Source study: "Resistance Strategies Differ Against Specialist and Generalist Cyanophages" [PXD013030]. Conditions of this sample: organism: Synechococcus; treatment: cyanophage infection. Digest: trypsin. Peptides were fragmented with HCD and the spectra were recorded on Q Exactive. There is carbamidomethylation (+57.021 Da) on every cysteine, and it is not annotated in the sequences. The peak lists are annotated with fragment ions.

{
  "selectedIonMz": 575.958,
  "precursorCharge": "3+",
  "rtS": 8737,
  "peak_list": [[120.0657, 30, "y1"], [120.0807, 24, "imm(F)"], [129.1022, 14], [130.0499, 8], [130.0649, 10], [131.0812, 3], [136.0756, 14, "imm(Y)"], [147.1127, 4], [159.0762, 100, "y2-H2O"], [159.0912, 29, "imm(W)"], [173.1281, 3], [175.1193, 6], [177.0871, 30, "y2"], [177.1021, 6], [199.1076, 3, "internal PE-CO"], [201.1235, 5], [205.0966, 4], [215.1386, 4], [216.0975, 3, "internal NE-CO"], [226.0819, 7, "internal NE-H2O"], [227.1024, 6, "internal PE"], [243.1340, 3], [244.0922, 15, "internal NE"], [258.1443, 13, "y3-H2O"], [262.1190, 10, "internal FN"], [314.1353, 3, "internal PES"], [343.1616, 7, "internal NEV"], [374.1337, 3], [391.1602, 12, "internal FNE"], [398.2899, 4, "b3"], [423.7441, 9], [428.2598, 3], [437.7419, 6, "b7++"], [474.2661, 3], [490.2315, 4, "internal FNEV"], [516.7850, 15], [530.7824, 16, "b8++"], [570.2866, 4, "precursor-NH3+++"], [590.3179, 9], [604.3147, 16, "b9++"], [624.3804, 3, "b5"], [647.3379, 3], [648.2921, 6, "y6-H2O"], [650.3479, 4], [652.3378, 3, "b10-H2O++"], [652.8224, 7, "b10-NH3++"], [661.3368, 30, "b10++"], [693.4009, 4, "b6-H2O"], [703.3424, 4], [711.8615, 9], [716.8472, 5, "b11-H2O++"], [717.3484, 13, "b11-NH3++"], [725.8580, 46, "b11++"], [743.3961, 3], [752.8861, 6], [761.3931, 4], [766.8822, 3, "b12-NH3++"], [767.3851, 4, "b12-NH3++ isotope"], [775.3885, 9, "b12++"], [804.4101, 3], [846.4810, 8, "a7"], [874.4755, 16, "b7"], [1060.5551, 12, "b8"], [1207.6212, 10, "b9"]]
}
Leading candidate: IKRPESYWFNEVGT
Confidence: confident, 99%
Theoretical neutral mass: 1724.8522 Da; Termini: one end was not made by the enzyme; Order not shown by the fragments: I1-R3, P4-E5, S6-Y7